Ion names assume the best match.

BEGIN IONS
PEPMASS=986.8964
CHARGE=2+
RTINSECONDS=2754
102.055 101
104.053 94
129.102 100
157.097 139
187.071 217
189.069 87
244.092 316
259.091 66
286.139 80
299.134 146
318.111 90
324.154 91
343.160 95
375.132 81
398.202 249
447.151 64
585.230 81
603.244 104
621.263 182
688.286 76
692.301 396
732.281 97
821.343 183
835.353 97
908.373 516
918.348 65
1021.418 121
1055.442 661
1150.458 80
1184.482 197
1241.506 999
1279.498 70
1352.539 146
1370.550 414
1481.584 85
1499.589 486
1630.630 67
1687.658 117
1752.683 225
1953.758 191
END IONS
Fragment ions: 1241.506 [y11], 1055.442 [y9], 908.373 [y8], 1499.589 [y13], 1370.550 [y12], 692.301 [y6], 244.092 [internal-GEG], 1752.683 [b16], 187.071 [internal-GE], 1184.482 [y10], 821.343 [y7], 621.263 [y5], 157.097 [b2], 1687.658 [y15], 603.244 [b6], 102.055 [Imm-E], 129.102 [a2], 732.281 [b7], 343.160 [b4], 104.053 [Imm-M], 318.111 [y3-H2O], 189.069 [internal-GM], 1481.584 [y13-H2O], 375.132 [internal-GEGM], 585.230 [b6-H2O], 286.139 [b3], 1630.630 [y14], 259.091 [internal-EE], 918.348 [b9], 447.151 [y4-H2O]
Best candidate: VGEGMEEGEFSEAREDMA
Match confidence: 99%
Modifications: none
Elemental formula: C79H121N21O34S2
Mass error: -2.2 ppm
Intensity explained: 83%

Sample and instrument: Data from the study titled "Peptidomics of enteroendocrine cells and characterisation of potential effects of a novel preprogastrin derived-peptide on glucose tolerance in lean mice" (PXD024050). The biological material was derived from Mus musculus. The peptides were measured without protease digestion. Spectra were acquired on Q Exactive.